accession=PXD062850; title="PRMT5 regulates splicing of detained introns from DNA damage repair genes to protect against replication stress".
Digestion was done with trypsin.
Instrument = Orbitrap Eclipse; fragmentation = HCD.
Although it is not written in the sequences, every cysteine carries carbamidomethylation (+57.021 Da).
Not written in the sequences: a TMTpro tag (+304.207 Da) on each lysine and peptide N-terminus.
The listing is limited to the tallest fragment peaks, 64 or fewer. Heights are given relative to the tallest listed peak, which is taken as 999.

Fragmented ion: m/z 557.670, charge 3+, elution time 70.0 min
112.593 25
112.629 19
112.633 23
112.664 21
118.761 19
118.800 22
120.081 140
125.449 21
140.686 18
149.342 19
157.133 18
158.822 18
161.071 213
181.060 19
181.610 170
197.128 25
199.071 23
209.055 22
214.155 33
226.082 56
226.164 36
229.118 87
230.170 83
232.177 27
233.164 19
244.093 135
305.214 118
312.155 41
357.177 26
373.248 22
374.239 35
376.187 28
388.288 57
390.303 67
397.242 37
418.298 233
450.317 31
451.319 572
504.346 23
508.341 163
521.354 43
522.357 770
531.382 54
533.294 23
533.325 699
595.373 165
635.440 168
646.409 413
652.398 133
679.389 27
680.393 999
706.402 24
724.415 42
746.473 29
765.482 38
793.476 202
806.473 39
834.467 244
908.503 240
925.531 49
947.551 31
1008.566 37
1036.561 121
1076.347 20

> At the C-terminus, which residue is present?
K (lysine).

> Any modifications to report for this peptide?
None to report.

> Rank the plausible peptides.
LDFLDQLAK (0.99)

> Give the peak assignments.
680.393 b3; 522.357 y2; 533.325 b2; 451.319 y1; 908.503 b5; 418.298 b1; 793.476 b4; 635.440 y3; 120.081 F immonium; 244.093 DQ internal; 652.398 a3; 1036.561 b6; 305.214 tag ion; 229.118 LD internal; 390.303 a1; 765.482 a4; 1008.566 a6; 226.164 y1^2; 746.473 y4-NH3; 376.187 DFL internal; 357.177 LDQ internal; 504.346 y2-H2O